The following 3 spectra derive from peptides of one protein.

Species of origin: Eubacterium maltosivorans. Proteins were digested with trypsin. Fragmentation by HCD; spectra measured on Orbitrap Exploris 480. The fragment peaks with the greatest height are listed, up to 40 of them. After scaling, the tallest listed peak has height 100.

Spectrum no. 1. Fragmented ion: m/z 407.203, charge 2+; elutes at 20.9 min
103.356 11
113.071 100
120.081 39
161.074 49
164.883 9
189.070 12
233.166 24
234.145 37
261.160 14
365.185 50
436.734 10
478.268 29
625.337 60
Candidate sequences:
1. GMFIMSK (firm, 99%)
Annotated peaks: [(625.337, "y5"), (365.185, "y3"), (161.074, "a2"), (120.081, "immonium F"), (234.145, "y2"), (478.268, "y4"), (233.166, "internal FI-CO"), (261.160, "internal FI"), (189.070, "b2")]

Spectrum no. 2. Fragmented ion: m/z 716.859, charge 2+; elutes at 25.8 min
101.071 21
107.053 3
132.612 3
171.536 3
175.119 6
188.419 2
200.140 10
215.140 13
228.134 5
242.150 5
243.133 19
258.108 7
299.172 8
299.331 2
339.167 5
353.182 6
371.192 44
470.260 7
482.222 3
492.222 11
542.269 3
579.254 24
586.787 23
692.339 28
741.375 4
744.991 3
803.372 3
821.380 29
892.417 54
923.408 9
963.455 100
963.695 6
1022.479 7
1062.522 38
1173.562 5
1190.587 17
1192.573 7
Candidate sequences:
1. LEQVAAEISGMER (firm, 99%)
Annotated peaks: [(963.455, "y9"), (892.417, "y8"), (371.192, "b3"), (1062.522, "y10"), (821.380, "y7"), (692.339, "y6"), (579.254, "y5"), (586.787, "y11-H2O^2"), (101.071, "immonium Q"), (243.133, "b2"), (1190.587, "y11"), (215.140, "a2"), (492.222, "y4"), (200.140, "internal QV-CO"), (299.172, "internal QVA"), (470.260, "b4"), (258.108, "internal EQ"), (175.119, "y1"), (353.182, "b3-H2O"), (1173.562, "y11-NH3"), (242.150, "internal VAA"), (228.134, "internal QV"), (741.375, "b7"), (803.372, "y7-H2O")]

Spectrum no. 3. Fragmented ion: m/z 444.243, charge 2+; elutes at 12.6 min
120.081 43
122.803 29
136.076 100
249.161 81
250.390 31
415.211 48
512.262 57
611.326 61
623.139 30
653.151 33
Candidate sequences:
1. YIVPHMK (firm, 98%)
Annotated peaks: [(136.076, "immonium Y"), (249.161, "a2"), (611.326, "y5"), (512.262, "y4"), (415.211, "y3")]

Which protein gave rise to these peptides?
3-oxoacyl-ACP reductase (CPZ25_012155, A0A4P9C8Y0).

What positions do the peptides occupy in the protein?
LEQVAAEISGMER (43-55), GMFIMSK (117-123), YIVPHMK (124-130).

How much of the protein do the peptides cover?
Coverage by residue: 27 of 255 (11%).